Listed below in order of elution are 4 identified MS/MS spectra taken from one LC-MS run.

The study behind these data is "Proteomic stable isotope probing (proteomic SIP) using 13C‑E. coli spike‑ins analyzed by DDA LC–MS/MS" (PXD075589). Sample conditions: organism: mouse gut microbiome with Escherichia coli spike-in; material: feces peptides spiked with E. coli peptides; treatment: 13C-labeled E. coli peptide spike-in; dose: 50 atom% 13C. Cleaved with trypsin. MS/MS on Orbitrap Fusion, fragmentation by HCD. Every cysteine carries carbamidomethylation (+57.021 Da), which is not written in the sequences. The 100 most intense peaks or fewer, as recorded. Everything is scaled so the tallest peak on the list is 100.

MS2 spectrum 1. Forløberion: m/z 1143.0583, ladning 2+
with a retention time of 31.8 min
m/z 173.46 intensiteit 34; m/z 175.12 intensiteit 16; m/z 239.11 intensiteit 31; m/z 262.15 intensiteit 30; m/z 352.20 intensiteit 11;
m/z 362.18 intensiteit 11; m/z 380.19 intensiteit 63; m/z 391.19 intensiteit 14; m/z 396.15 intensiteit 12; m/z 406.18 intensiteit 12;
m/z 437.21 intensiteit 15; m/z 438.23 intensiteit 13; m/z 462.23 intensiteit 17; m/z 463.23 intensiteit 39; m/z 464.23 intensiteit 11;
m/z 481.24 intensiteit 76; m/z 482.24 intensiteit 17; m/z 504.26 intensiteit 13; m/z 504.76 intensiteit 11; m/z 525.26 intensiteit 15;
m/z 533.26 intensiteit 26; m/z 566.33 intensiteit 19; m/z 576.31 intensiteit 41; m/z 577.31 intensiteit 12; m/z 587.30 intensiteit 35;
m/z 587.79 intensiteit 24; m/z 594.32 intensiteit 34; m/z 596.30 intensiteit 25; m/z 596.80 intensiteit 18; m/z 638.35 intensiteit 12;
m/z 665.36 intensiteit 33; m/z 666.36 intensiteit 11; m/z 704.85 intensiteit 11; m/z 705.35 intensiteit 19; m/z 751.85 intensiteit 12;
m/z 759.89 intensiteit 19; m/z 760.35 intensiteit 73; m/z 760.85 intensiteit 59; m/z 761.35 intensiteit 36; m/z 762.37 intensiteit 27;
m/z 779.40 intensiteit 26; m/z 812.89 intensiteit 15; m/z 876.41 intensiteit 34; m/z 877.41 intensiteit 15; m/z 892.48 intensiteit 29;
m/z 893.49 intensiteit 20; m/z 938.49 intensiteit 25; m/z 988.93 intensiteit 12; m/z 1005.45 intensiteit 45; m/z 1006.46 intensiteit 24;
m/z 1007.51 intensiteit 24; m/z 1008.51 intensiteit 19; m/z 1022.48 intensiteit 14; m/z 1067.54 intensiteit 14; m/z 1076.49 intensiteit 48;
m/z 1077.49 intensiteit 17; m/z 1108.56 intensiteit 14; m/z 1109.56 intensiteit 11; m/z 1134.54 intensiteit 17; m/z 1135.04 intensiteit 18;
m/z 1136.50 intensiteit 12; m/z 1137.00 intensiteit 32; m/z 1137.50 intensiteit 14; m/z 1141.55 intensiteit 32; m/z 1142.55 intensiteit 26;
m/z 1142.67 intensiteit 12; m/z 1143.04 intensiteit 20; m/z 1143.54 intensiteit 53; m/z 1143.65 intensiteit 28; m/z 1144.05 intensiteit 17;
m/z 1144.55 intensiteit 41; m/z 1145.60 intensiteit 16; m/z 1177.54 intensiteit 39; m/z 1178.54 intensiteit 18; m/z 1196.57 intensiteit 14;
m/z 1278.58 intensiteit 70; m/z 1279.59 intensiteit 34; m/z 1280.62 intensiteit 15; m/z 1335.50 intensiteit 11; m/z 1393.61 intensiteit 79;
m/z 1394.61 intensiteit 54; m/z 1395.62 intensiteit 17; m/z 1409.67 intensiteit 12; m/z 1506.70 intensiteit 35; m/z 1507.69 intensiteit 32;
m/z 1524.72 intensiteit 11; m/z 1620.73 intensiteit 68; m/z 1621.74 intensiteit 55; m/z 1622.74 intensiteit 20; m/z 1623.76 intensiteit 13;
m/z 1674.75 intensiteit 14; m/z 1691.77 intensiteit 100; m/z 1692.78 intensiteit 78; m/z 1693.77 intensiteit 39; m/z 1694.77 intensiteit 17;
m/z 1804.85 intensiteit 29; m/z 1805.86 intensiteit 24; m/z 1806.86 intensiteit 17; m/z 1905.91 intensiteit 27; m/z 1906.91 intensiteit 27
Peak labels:
mz,ion
175.12,y1
262.15,y2
391.19,y3
380.19,b3
481.24,b4
594.32,b5
665.36,b6
779.40,b7
362.18,b3-H2O
463.23,b4-H2O
576.31,b5-H2O
762.37,b7-NH3
352.20,a3
566.33,a5
464.23,b4-H2O 13C
482.24,b4 13C
577.31,b5-H2O 13C
666.36,b6 13C
Candidate peptides:
  LEHTIANADNTAENLQASESR via the M+1 peak 85%
  something unlisted 15%
Bonds covered: 8 of 20
Neutral mass: 2284.102 Da (M+1 peak)

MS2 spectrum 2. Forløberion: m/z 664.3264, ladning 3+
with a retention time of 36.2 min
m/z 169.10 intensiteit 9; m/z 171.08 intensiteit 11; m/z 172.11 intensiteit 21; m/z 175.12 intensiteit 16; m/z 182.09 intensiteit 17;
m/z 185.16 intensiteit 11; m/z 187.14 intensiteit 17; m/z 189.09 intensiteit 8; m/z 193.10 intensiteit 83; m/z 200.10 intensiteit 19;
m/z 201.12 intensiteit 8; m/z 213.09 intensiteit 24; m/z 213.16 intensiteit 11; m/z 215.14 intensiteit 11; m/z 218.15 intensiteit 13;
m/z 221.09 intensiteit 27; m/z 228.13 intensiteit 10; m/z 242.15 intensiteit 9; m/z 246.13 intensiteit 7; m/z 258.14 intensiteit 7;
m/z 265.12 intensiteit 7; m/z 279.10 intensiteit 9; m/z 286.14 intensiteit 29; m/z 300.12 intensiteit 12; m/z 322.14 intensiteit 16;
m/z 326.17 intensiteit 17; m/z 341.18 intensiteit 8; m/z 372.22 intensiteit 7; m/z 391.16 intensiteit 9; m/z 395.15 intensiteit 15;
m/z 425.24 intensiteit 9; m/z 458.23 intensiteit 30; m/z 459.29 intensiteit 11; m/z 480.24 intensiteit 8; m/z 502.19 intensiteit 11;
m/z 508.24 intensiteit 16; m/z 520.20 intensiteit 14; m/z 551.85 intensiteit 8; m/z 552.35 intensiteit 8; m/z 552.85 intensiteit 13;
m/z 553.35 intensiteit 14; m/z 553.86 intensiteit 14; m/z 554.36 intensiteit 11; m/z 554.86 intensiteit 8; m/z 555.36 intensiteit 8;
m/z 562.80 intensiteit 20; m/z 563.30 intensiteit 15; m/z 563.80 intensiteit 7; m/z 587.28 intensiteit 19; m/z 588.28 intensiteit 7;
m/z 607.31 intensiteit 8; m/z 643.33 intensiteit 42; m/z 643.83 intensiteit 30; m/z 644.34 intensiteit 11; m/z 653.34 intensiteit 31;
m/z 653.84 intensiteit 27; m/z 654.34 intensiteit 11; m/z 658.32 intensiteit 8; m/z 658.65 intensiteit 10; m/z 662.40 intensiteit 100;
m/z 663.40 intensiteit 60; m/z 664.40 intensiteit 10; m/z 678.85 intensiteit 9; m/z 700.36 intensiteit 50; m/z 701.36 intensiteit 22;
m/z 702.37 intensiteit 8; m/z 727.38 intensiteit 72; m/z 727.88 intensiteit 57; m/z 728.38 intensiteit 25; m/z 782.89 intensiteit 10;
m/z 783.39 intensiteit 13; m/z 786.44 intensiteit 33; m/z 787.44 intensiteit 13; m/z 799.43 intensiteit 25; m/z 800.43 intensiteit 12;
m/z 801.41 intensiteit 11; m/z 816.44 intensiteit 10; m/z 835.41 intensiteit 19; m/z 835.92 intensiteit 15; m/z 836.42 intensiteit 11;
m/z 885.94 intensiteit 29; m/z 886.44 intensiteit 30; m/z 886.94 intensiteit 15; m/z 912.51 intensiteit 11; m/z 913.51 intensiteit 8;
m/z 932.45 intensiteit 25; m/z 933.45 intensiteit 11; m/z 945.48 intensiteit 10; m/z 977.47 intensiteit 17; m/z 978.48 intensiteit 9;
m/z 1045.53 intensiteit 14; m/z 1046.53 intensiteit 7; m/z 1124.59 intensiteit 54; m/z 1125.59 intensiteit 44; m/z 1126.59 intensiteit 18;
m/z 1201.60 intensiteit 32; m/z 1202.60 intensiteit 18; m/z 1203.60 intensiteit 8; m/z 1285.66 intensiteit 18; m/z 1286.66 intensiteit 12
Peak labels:
mz,ion
218.15,y2
459.29,y4
816.44,y7
945.48,y8
1285.66,y11
643.33,y11++
678.85,y12++
727.38,y13++
835.41,y15++
885.94,y16++
221.09,b2
322.14,b3
201.12,y2-NH3
782.89,y14-H2O++
391.16,b4-H2O
520.20,b5-H2O
193.10,a2
658.32,parent-H2O+++
341.18,int(PDK)
643.83,y11++ 13C
644.34,y11++ 13C2
658.65,parent-H2O+++ 13C
727.88,y13++ 13C
728.38,y13++ 13C2
783.39,y14-H2O++ 13C
835.92,y15++ 13C
836.42,y15++ 13C2
886.44,y16++ 13C
886.94,y16++ 13C2
1286.66,y11 13C
Candidate peptides:
  GYTSEPAPDKEELDQLAK 99%
Mass error: +2.1 ppm
Bonds covered: 9 of 17
Neutral mass: 1989.957 Da

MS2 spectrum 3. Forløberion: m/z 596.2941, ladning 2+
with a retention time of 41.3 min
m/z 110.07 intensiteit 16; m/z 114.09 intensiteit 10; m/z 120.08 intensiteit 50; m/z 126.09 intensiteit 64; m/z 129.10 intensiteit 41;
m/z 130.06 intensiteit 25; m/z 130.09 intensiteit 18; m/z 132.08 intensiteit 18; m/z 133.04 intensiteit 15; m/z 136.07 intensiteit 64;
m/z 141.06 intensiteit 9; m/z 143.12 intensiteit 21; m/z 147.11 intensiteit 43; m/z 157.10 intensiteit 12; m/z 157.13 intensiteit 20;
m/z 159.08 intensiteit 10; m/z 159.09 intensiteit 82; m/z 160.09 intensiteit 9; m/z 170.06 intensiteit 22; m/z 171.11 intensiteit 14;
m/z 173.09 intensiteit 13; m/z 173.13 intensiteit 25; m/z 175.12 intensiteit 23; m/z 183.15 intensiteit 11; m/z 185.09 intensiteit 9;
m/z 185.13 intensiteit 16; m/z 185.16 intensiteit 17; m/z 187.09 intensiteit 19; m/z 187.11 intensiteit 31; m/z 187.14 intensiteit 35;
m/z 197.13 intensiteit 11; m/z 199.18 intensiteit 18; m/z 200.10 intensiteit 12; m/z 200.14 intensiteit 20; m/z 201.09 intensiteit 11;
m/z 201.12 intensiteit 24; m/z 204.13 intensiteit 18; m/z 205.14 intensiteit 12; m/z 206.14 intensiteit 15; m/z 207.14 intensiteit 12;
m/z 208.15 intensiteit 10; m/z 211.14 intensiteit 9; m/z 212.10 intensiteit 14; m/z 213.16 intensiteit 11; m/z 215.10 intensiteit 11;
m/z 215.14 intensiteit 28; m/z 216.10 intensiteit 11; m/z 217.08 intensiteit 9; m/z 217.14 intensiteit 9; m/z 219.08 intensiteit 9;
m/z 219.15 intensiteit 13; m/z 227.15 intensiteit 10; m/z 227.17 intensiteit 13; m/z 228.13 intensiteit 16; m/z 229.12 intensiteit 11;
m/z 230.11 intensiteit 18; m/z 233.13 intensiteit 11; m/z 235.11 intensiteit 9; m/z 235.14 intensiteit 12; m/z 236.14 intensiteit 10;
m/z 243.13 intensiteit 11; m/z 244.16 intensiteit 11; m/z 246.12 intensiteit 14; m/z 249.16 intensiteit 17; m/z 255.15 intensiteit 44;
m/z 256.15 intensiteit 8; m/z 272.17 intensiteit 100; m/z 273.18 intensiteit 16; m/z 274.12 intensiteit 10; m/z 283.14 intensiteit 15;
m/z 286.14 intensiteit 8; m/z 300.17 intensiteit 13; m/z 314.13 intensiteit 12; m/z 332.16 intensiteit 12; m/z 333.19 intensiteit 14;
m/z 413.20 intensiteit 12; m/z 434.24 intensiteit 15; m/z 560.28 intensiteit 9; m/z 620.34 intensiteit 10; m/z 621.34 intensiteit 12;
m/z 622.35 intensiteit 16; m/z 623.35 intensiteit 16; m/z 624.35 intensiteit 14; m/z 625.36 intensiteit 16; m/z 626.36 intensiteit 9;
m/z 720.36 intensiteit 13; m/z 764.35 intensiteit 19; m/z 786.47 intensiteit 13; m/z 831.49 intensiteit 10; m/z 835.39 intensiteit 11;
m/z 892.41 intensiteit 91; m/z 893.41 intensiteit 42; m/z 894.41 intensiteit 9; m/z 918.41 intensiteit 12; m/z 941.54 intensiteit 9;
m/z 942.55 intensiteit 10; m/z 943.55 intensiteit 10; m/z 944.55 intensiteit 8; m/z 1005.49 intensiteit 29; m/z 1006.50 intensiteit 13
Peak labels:
mz,ion
147.11,y1
333.19,y2
434.24,y3
720.36,y6
835.39,y7
892.41,y8
1005.49,y9
300.17,b2
129.10,y1-H2O
130.09,y1-NH3
272.17,a2
286.14,int(LGD)
159.09,imm W
160.09,imm W 13C
273.18,a2 13C
893.41,y8 13C
894.41,y8 13C2
1006.50,y9 13C
Candidate peptides:
  WLGDNTATWK 99%
Mass error: +1.4 ppm
Bonds covered: 7 of 9
Neutral mass: 1190.574 Da

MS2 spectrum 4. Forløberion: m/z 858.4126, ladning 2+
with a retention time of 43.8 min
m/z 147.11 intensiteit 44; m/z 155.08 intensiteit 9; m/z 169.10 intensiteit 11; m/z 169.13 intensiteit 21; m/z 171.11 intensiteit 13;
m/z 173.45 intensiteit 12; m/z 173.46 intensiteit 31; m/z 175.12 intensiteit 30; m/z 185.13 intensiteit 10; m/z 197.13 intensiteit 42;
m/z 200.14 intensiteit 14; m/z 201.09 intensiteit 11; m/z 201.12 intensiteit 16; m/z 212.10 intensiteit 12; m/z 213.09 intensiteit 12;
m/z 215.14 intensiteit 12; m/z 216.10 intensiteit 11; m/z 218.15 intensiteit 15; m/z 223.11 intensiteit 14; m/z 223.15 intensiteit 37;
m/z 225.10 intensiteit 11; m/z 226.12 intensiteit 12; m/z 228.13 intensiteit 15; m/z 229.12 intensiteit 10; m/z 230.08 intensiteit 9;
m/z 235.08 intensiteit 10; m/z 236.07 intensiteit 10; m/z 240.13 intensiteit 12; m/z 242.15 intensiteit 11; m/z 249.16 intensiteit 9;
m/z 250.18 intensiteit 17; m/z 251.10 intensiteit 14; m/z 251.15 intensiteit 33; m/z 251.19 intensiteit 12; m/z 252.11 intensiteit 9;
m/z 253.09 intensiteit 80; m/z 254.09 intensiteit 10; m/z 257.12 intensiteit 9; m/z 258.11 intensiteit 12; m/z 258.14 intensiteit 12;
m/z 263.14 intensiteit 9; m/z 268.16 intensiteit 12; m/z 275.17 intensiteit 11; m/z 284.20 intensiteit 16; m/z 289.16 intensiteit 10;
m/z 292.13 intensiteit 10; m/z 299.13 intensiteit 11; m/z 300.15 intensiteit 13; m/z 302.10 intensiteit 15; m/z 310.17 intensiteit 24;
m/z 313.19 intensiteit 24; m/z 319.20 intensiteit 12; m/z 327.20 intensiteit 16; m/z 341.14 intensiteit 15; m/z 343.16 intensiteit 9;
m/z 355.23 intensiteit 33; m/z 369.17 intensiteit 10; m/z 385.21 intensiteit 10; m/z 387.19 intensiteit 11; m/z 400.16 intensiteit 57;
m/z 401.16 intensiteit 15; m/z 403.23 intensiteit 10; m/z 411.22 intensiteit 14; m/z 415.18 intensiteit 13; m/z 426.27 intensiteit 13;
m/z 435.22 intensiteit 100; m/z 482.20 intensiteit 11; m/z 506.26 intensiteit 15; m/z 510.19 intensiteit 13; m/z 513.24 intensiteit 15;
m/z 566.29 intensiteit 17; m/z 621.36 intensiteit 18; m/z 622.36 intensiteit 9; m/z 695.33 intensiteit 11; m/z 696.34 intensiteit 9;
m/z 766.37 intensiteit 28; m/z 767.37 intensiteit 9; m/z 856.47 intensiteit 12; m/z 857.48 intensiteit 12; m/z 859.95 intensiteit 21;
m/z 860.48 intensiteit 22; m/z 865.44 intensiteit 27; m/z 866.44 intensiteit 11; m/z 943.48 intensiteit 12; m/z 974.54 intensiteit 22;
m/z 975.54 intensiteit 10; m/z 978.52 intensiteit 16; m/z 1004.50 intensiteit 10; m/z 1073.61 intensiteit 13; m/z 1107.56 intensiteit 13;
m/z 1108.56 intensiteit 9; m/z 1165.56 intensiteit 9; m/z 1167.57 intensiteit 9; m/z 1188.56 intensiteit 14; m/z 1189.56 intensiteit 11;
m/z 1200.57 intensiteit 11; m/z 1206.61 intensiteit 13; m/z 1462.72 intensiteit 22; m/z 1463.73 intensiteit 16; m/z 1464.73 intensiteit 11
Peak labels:
mz,ion
147.11,y1
310.17,y2
411.22,y3
621.36,y5
1200.57,y10
253.09,b2
400.16,b3
513.24,b4
235.08,b2-H2O
225.10,a2
254.09,b2 13C
401.16,b3 13C
622.36,y5 13C
Candidate peptides:
  DHFLYCANAPLTYK via the M+3 peak 99%
Bonds covered: 7 of 13
Neutral mass: 1714.811 Da (M+3 peak)